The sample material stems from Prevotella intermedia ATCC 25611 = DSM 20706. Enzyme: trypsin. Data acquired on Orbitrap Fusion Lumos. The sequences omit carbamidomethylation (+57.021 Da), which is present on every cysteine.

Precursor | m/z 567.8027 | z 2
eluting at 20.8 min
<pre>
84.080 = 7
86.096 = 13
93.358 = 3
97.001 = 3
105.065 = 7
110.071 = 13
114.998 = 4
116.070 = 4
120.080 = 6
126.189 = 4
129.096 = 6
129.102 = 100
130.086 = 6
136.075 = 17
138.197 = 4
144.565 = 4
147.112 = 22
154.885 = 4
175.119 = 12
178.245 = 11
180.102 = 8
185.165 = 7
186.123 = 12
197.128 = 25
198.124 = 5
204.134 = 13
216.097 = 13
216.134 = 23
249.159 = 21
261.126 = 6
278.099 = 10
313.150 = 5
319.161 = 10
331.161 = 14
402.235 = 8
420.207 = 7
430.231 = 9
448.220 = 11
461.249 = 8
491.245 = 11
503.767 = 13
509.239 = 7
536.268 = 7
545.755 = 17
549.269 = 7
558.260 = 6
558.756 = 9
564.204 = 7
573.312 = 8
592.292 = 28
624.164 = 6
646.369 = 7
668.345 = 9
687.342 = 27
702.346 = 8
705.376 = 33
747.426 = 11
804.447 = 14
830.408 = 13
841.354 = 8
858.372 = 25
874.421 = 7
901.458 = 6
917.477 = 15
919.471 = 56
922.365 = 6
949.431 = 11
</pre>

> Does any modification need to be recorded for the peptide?
No, nothing to report.

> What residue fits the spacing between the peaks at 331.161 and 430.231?
The difference is 99.070, which corresponds to valine (V), residue mass 99.068.

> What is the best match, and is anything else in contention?
SKDVITATDGK, 99%

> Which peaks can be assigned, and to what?
y1-H2O at 129.102 | y9 at 919.471 | y7 at 705.376 | y6 at 592.292 | b2 at 216.134 | y1 at 147.112 | b3 at 331.161 | y8 at 804.447 | y2 at 204.134 | imm(L/I) at 86.096 | y2-H2O at 186.123 | y5 at 491.245 | y3 at 319.161 | b4 at 430.231 | a4 at 402.235 | imm(K-NH3) at 84.080 | y4 at 420.207 | y9-H2O at 901.458 | y1-NH3 at 130.086 | b3-H2O at 313.150 | b2-H2O at 198.124